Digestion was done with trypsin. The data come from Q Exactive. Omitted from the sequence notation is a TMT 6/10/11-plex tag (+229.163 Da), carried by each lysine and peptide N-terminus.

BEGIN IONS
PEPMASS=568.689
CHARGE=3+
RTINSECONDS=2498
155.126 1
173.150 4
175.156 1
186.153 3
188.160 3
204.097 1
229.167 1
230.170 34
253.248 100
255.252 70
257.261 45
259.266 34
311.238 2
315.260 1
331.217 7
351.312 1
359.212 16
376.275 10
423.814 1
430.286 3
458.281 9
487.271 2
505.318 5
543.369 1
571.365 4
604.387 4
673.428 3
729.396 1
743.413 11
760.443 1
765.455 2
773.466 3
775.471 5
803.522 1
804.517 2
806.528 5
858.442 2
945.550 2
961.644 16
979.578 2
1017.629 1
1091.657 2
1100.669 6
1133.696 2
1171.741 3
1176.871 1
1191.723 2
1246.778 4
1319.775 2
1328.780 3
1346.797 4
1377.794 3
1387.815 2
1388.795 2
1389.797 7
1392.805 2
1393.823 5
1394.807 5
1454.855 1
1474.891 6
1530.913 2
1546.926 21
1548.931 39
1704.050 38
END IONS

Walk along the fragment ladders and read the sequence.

Neutral precursor mass: 1703.045 Da, from m/z 568.689 at charge 3+.

Series: y; read from: C-terminus; start: water plus a proton (19.018):
y1 376.275: +357.257 = K(+229.16)
y2 505.318: +129.043 = E
y3 604.387: +99.069 = V
y4 961.644: +357.257 = K(+229.16)
y6 1133.696: +172.052 = a gap that may be D + G (this step gives no order)
y7 1246.778: +113.082 = L/I
MH+ minus the last y ion: 457.27 = a gap that may be D + L/I, or E + V, or M + P, after taking off the terminal +229.16 (this step gives no order)

b ladder from the N-terminus, baseline proton = 1.007:
b1 359.212: +358.205 = E with the terminal +229.16
b2 458.281: +99.069 = V
b3 571.365: +113.084 = L/I
b5 743.413: +172.048 = a gap that may be D + G (this step gives no order)
b6 1100.669: +357.256 = K(+229.16)
b8 1328.780: +228.111 = a gap that may be D + L/I, or E + V, or M + P (this step gives no order)
Gap from the last b ion to MH+ - H2O: 357.26 = K(+229.16)

From these steps alone: EVL<172.048>KVEK. Read L as L or I.

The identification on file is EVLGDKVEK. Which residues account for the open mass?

172.048 = GD (calculated 172.048)
Peptide mass: 1703.044 Da (calculated).

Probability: 99%
Fragment ions:
y1 +K 376.275
y2 +E 505.318
y3 +V 604.387
y4 +K 961.644
y6 +GD 1133.696
y7 +L 1246.778
y8++ +V 673.428
b1 +E 359.212
b2 +V 458.281
b3 +L 571.365
b5 +GD 743.413
b6 +K 1100.669
b8 +VE 1328.780
a1 331.217
a2 430.286
a3 543.369
p 1704.050
tag ion 230.170